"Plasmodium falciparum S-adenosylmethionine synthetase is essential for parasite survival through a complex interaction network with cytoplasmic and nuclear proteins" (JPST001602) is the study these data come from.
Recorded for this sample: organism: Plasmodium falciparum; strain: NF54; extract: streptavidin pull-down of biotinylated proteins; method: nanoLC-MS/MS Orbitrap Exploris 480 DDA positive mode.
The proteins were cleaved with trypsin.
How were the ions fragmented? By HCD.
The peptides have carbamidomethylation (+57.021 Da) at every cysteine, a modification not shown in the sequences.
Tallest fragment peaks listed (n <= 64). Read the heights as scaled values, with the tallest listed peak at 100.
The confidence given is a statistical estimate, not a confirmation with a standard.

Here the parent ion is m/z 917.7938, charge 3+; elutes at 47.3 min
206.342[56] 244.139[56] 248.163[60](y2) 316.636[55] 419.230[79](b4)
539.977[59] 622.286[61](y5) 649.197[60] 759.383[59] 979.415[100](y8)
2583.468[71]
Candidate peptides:
1) TAVFVLSILQQLDTNENQDMQDTK (60%)
2) something else (40%)
Precursor neutral mass: 2750.360 Da